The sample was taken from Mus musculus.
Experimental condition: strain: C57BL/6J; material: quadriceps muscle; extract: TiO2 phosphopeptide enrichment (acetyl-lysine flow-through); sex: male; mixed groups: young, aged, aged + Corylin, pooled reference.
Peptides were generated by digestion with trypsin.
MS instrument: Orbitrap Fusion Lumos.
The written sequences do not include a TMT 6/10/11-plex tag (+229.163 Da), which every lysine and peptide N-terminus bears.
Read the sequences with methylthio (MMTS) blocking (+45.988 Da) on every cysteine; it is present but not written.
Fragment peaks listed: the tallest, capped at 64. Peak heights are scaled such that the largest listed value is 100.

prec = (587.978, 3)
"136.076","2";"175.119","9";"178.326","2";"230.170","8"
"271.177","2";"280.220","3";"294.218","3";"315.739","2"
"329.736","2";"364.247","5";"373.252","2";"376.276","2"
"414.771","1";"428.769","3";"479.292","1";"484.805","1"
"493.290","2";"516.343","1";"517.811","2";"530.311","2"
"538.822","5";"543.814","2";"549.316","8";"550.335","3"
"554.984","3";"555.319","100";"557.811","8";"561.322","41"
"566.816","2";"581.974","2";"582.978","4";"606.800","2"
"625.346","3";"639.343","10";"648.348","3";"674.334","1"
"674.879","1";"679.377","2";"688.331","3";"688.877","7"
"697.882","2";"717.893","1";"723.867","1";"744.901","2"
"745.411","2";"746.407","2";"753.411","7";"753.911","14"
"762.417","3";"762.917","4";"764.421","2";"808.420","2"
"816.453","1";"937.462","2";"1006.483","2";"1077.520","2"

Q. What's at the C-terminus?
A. Arginine, symbol R.

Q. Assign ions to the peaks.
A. 175.119 [y1], 550.335 [y4], 679.377 [y5], 808.420 [y6], 937.462 [y7], 294.218 [b1²⁺], 329.736 [b2²⁺], 606.800 [b6²⁺], 688.331 [b7²⁺], 271.177 [y2-NH3], 1006.483 [y8-H3PO4], 1077.520 [y9-H3PO4], 364.247 [b3-H3PO4²⁺], 428.769 [b4-H3PO4²⁺], 493.290 [b5-H3PO4²⁺], 557.811 [b6-H3PO4²⁺], 639.343 [b7-H3PO4²⁺], 688.877 [b8-H3PO4²⁺], 555.319 [parent-H3PO4³⁺], 581.974 [parent-H2O³⁺], 136.076 [Y immonium], 230.170 [cleaved tag]

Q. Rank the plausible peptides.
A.
* KAS[Phospho]EEEYVIR	99%

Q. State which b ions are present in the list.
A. b1, b2, b6 and b7.

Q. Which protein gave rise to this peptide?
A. Rho guanine nucleotide exchange factor 6 (Arhgef6, Q8K4I3), residues 637 to 646.

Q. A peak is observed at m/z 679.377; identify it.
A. Ion: y5. m/z: 679.377. Corresponds to the last 5 residues (EYVIR), charge 1+.